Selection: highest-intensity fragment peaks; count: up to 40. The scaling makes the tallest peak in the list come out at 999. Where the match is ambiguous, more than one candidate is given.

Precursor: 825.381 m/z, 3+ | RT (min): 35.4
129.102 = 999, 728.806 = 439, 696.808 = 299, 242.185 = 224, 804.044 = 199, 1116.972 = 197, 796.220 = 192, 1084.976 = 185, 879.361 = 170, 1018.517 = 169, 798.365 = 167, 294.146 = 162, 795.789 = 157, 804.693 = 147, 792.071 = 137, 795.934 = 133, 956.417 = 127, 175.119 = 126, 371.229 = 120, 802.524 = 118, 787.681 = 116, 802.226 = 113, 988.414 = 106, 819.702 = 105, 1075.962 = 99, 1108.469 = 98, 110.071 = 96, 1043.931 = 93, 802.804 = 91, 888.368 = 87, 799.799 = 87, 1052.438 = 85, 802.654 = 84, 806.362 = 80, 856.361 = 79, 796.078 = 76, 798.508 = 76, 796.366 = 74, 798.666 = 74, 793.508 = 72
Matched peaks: y2 +M[+15.9949]K (294.146), y11 2+ (728.806), y14 2+ +FGD (888.368), y16 2+ +SI (988.414), y17 2+ +Q (1052.438), y18 2+ +E (1116.972), y19 3+ +K (787.681), b2 +LK (242.185), b3 +E (371.229), b9 (1018.517), y1-H2O (129.102), y11-CH4SO 2+ (696.808), y14-CH4SO 2+ (856.361), y14-H2O 2+ (879.361), y16-CH4SO 2+ (956.417), y17-NH3 2+ (1043.931), y18-CH4SO 2+ (1084.976), y18-NH3 2+ (1108.469), precursor-CH4SO 3+ (804.044), precursor-NH3 3+ (819.702), H immonium (110.071)
Interpretation: LKEQSIFGDHRDEEEETHM[+15.9949]K (probable)
Modifications: oxidation on M19
Elemental formula: C103H160N30O39S
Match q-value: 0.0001
Organism: Homo sapiens

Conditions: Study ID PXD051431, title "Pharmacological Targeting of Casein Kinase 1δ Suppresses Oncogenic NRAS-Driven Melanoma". Sample source (organism): Homo sapiens. Sample details: material: cells; treatment: bait: FLAG-S-USP46; extract: tandem affinity purification (anti-FLAG then S-protein). The proteins underwent trypsin digestion. The measurements used Q Exactive as the mass spectrometer and HCD for fragmentation.